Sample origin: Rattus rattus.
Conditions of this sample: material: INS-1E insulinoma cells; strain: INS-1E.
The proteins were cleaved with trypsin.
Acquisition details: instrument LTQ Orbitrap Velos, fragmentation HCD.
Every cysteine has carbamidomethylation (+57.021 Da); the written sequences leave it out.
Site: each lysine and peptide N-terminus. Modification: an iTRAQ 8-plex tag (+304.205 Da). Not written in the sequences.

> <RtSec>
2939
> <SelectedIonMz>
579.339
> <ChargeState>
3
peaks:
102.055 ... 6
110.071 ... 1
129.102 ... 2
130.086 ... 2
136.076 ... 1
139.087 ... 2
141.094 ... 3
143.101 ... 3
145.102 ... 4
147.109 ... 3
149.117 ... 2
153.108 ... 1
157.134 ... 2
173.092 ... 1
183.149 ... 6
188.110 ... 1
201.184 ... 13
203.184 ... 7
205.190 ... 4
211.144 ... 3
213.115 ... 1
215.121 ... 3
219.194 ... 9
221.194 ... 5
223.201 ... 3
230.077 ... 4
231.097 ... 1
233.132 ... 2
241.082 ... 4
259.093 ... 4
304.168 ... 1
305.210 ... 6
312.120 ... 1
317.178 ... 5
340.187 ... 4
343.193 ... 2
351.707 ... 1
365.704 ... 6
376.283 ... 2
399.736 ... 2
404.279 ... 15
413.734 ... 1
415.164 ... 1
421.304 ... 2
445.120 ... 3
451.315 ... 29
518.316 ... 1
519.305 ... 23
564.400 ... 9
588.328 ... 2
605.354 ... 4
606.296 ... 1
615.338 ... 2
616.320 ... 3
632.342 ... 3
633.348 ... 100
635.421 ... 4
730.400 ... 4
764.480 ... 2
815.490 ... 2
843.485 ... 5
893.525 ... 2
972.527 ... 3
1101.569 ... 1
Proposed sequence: VDNPLEEAIK - 0.99
Modifications: only the fixed ones | Bond coverage: 9 of 9 | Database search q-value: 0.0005 | Observed mass: 1734.995 Da | Stretches of unproven order: none
Fragment annotation: 102.06 (imm E), 183.15 (internal PL-CO), 211.14 (internal PL), 230.08 (internal DN), 231.10 (internal EE-CO), 241.08 (internal EE-H2O), 259.09 (internal EE), 305.21 (cleaved tag), 340.19 (internal PLE), 376.28 (a1), 404.28 (b1), 451.32 (y1), 519.31 (b2), 564.40 (y2), 605.35 (a3), 615.34 (b3-H2O), 616.32 (b3-NH3), 633.35 (b3), 730.40 (b4), 764.48 (y4), 815.49 (a5), 843.49 (b5), 893.53 (y5), 972.53 (b6), 1101.57 (b7)